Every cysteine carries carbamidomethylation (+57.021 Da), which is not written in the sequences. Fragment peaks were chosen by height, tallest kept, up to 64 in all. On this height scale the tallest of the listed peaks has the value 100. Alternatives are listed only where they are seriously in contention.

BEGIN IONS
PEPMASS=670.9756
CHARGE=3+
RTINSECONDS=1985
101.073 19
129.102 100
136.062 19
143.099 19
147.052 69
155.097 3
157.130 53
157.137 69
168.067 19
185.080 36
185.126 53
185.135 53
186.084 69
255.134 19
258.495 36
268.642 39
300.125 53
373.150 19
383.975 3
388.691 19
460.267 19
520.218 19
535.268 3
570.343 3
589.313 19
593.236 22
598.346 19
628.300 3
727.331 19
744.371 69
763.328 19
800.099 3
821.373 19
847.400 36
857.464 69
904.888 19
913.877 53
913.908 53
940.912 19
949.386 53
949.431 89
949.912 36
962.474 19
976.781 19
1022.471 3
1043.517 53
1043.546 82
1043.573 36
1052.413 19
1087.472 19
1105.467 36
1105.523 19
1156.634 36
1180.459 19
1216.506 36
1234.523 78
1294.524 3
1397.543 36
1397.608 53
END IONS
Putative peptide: LAADDKYEEEEEEALEK
How sure: near certain, 99%
Elemental formula: C85H131N19O37
Mass error: +4.8 ppm
Explained intensity: 36%
Bonds covered: 9 of 16
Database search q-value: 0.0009
Measured neutral mass: 2009.905 Da
Order not shown by the fragments: A3-D5, A14-K17
Ions assigned: 460.27 y4 | 589.31 y5 | 847.40 y7 | 1105.47 y9 | 1234.52 y10 | 1397.61 y11 | 763.33 y12 2+ | 913.91 y15 2+ | 949.43 y16 2+ | 185.13 b2 | 129.10 y1-H2O | 1087.47 y9-H2O | 1216.51 y10-H2O | 904.89 y15-H2O 2+ | 940.91 y16-NH3 2+ | 157.14 a2

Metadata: The sample was taken from Vitis vinifera. Recorded for this sample: material: leaf apoplastic fluid; extract: apoplastic proteins, methanol/ammonium acetate precipitated, in-gel trypsin digest. Proteins were proteolysed with trypsin. Instrument for these spectra: TripleTOF 6600.